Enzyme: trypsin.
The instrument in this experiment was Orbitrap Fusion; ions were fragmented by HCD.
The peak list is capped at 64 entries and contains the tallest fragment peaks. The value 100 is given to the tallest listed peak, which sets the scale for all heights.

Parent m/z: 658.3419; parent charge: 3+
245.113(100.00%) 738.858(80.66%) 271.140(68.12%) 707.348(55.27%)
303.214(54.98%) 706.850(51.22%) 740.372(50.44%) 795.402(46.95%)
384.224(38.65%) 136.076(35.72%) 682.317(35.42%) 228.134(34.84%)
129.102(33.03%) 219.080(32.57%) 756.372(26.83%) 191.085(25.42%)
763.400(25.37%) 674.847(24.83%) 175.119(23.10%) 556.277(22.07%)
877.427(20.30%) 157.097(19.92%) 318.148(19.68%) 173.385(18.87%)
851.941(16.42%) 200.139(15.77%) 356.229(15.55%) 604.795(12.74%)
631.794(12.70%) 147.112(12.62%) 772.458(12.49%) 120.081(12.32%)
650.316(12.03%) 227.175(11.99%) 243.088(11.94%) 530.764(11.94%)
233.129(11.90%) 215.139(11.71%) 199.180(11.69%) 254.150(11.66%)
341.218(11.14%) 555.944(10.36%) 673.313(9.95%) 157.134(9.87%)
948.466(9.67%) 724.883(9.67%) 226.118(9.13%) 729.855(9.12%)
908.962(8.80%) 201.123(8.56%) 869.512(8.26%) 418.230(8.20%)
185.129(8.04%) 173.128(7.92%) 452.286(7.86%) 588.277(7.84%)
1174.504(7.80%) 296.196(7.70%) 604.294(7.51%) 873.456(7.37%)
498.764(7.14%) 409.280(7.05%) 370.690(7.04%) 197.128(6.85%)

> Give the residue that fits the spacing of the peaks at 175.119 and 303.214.
The distance between the peaks is 128.095, which fits the residue mass of lysine (K), 128.095.

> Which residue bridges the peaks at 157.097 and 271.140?
It works out to 114.043, which fits asparagine (N) (residue mass 114.043).

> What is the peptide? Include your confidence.
[Carbamyl]-LNLIITSDHGM[Oxidation]TTVDKR
Chance of being right: 0.85

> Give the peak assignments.
  175.119 y(1)
  303.214 y(2)
  530.764 y(9)(2+)
  588.277 y(10)(2+)
  631.794 y(11)(2+)
  682.317 y(12)(2+)
  738.858 y(13)(2+)
  795.402 y(14)(2+)
  851.941 y(15)(2+)
  908.962 y(16)(2+)
  157.097 b(1)
  271.140 b(2)
  384.224 b(3)
  498.764 y(9)-CH4SO(2+)
  556.277 y(10)-CH4SO(2+)
  650.316 y(12)-CH4SO(2+)
  673.313 y(12)-H2O(2+)
  729.855 y(13)-H2O(2+)
  763.400 y(14)-CH4SO(2+)
  129.102 a(1)
  356.229 a(3)
  341.218 int NLI

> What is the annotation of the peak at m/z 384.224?
m/z 384.224, ion b(3), the first 3 residues (LNL), charge 1+.

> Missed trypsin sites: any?
1 found, after K16.

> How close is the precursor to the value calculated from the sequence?
Calculation gives m/z 658.3422, hence an error of -0.5 ppm.